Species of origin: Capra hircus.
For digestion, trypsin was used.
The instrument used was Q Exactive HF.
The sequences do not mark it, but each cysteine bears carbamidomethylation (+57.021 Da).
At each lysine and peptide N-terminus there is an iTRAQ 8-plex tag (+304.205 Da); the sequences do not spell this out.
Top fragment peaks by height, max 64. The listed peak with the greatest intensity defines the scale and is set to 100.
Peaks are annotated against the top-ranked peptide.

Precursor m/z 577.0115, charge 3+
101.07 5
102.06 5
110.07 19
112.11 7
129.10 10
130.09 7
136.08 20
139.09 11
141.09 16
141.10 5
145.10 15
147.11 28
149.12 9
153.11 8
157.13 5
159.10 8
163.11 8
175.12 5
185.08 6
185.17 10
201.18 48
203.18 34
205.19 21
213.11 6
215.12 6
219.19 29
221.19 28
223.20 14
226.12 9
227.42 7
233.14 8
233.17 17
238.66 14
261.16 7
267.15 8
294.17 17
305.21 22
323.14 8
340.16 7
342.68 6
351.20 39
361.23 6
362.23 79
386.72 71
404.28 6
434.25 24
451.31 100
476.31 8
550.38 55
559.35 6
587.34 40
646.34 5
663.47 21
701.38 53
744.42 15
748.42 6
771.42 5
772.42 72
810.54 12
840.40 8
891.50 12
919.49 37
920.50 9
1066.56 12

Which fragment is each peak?
451.31	y1+ +K
550.38	y2+ +V
663.47	y3+ +L
810.54	y4+ +F
362.23	b1+ +G
587.34	b3+ +PQ
701.38	b4+ +N
772.42	b5+ +A
919.49	b6+ +F
1066.56	b7+ +F
559.35	a3+
744.42	a5+
101.07	Q immonium

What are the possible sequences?
GPQNAFFLVK
Match probability: 99%

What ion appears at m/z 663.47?
Assignment for m/z 663.47: y3+, i.e. the last 3 residues (LVK), charge 1+.

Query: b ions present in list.
b1, b3, b4, b5, b6 and b7.

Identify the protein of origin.
TEA domain transcription factor 1 (TEAD1, A0A452EPT3), residues 290 to 299.

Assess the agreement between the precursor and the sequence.
Calculated m/z 577.0134 implies an error of -3.3 ppm.